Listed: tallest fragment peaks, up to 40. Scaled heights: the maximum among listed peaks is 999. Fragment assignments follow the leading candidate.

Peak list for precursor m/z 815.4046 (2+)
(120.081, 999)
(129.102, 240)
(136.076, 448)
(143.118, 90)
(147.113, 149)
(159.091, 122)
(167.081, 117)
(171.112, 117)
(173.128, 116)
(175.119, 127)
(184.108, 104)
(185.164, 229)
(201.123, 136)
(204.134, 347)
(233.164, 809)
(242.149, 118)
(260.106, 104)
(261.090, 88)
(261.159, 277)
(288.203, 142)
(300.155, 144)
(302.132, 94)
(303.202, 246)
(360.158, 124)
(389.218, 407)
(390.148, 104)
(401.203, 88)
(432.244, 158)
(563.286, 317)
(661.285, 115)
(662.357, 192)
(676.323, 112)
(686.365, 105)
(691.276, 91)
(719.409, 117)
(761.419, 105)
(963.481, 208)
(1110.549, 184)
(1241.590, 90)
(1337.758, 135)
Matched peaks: 147.113 y1 +K; 204.134 y2 +G; 303.202 y3 +V; 432.244 y4 +E; 563.286 y5 +M; 662.357 y6 +V; 761.419 y7 +V; 963.481 y9 +SD; 1110.549 y10 +F; 1241.590 y11 +M; 261.159 b2 +FI; 389.218 b3 +Q; 129.102 y1-18; 676.323 y12-18^2; 233.164 a2; 242.149 internal IQ; 260.106 internal QM; 261.090 internal ME; 302.132 internal SDV; 360.158 internal VME; 401.203 internal SDVV; 120.081 Imm-F
Shortlist:
1) FIQMFSDVVMEVGK, probability 0.99
Mods: none | Error: +0.3 ppm | Explained intensity: 68% | Cleavages seen: 11 of 13 | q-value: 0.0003 | Neutral mass: 1628.795 Da

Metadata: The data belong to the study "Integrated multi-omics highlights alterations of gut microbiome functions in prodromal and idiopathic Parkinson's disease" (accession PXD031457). Sample conditions: organism: human gut metagenome; material: feces. The sample was digested using trypsin. Instrument of acquisition: Q Exactive HF.